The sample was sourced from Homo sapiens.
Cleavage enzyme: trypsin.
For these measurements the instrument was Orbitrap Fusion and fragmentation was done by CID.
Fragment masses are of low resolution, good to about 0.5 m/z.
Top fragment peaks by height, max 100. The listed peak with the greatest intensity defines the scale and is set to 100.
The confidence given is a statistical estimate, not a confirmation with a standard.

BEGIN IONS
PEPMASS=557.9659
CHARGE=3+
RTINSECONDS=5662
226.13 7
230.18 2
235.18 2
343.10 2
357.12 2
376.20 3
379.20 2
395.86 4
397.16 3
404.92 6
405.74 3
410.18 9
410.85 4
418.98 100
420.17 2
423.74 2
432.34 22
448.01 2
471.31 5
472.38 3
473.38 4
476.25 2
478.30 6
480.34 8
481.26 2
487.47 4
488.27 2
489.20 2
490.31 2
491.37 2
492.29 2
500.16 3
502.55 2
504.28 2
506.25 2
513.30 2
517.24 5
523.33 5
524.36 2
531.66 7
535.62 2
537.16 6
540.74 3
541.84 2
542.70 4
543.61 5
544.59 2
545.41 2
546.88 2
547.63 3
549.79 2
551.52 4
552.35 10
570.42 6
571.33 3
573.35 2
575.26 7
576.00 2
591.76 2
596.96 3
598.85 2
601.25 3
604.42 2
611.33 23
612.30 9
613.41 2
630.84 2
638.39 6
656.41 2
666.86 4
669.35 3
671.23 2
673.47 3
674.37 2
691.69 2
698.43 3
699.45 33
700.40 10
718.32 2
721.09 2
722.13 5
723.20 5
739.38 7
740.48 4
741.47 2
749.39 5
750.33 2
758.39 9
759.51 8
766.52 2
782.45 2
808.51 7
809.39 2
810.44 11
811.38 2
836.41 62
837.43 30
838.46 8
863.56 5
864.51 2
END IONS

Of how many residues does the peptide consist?
The peptide has 12 residues.

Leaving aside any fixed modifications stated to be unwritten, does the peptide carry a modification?
Yes, it bears a TMT 6/10/11-plex tag on the N-terminus.

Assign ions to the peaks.
379.20 is y3 +FGR, 480.34 is y4 +T, 611.33 is y5 +M, 739.38 is y6 +Q, 836.41 is y7 +P, 471.31 is b2 +[+229.1629]-IQ, 570.42 is b3 +V, 699.45 is b4 +E, 418.98 is y7²⁺ or b5²⁺, 481.26 is y4 iso1, 571.33 is b3 iso1, 612.30 is y5 iso1, 700.40 is b4 iso1, 740.48 is y6 iso1, 837.43 is y7 iso1

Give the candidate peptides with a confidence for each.
  [+229.1629]-IQVEHPQMTFGR, 99%

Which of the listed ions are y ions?
y3, y4, y5, y6 and y7.

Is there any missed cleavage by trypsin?
Zero.

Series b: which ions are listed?
b2, b3 and b4.

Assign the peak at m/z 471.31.
The identity of the m/z 471.31 peak is b2: the first 2 residues (IQ), charge 1+.